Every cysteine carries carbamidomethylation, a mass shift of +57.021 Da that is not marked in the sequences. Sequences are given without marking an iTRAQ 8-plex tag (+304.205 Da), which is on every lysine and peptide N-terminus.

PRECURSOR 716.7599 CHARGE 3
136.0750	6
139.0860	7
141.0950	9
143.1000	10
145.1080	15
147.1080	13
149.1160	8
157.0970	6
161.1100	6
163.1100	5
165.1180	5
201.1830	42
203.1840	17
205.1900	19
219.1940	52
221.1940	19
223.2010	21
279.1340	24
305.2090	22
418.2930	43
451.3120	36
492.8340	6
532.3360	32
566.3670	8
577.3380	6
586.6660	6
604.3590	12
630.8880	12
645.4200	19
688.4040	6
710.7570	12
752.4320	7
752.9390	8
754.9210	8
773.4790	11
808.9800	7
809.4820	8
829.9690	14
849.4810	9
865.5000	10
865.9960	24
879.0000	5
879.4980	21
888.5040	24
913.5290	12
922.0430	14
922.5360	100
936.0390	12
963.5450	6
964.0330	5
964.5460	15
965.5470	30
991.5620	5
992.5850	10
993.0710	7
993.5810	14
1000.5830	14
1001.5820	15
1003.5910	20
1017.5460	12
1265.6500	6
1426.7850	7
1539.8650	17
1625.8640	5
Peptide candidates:
* LNIQDEFTKK, 99%
Mods: only the fixed ones | Molecular formula: C76[13C]21H162N23[15N]3O27 | Calculated mass: 2147.2718 Da | Matched intensity: 31% | From protein: Uncharacterized protein (PTTT1_LOCUS41998, A0A8J9SC95) | Order not fixed by the main ion series: none
Interpreted peaks:
305.21,cleaved tag
418.29,b1
451.31,y1
492.83,y3^2+
532.34,b2
566.37,y4^2+
630.89,y5^2+
645.42,b3
688.40,y6^2+
710.76,precursor-H2O^3+
752.43,y7^2+
752.94,y7^2+ 13C
773.48,b4
808.98,y8^2+
809.48,y8^2+ 13C
849.48,b9^2+
866.00,y9^2+
888.50,b5
1017.55,b6
1265.65,b8

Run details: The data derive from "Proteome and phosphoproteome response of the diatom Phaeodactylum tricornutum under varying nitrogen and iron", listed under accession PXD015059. The sample was taken from Phaeodactylum tricornutum. Trypsin digestion, iTRAQ 8-plex labelling, fractionation, IMAC phosphopeptide enrichment for phospho runs, LC-MS/MS on LTQ Orbitrap Velos or Velos Pro. Sample details: material: cells. The protease here was trypsin. Acquisition was done on LTQ Orbitrap Velos.